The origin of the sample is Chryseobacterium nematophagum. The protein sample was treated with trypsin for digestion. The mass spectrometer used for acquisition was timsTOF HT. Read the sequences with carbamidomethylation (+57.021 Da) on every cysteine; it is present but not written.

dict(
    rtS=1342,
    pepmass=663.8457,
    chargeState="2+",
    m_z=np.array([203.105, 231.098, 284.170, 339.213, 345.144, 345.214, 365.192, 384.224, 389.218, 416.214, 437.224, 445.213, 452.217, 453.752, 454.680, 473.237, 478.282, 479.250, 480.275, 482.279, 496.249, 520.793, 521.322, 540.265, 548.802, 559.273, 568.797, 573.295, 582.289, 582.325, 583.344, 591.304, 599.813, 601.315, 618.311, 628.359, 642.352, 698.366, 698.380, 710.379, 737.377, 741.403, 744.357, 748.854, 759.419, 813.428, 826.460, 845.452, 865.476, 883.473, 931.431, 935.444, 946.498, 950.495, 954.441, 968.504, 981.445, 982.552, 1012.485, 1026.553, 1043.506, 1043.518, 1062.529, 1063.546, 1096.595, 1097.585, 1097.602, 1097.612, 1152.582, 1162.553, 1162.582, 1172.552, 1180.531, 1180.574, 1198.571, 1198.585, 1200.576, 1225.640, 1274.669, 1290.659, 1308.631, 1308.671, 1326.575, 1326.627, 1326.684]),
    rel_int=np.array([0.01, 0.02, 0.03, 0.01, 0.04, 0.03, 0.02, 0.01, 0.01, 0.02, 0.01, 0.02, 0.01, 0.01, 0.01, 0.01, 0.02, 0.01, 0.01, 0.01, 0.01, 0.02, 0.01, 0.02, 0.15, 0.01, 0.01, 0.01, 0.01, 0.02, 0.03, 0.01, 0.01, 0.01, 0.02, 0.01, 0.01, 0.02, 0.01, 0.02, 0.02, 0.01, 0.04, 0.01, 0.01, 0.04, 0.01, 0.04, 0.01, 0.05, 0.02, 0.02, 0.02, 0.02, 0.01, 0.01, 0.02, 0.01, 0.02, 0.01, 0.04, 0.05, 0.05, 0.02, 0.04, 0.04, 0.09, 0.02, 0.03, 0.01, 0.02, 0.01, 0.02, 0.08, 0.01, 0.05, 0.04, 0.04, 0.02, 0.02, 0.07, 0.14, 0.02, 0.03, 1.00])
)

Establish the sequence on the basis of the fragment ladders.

The 2+ precursor ion, m/z 663.8457, has neutral mass 1325.677 Da.

y ladder (C-terminus first), start = water + proton (19.018):
y2 284.170: +265.152 = maybe H + K; order not shown
y4 583.344: +299.174 = maybe L/I + W; order not shown
y5 698.366: +115.022 = D
y6 826.460: +128.094 = K
y7 883.473: +57.013 = G
y8 982.552: +99.079 = V
y? 1096.595: +114.043 = tentatively N, or G + G
y? 1225.640: +129.045 = E
Delta (MH+ - last y): 101.04 = T

Series: b; read from: N-terminus; start: a proton (1.007):
b2 231.098: +230.091 = maybe E + T, or M + V; order not shown
b? 345.144: +114.046 = tentatively N, or G + G
b? 744.357: +399.213 = a gap that this step does not resolve
b? 1043.518: +299.161 = maybe L/I + W; order not shown
b? 1180.574: +137.056 = H
How far from the last b ion to MH+ minus water? 128.10 = K

Partial sequence: TE{114.046}VGKD{299.161}HK.

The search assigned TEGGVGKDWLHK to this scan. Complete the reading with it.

114.046 Da is GG, whose residues add up to 114.043.
299.161 Da is WL, whose residues add up to 299.163.
Whole peptide: calculated 1325.673 Da, measured 1325.677.

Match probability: 99%
Annotation: {"a2": 203.105, "b2": 231.098, "y2": 284.170, "b4": 345.144, "y10++": 548.802, "y4": 583.344, "y5": 698.366, "b8": 744.357, "y6": 826.460, "y7-H2O": 865.476, "y7": 883.473, "y8": 982.552, "b10": 1043.518, "y10": 1096.595, "a11": 1152.582, "b11": 1180.574, "y11": 1225.640, "prec": 1326.684}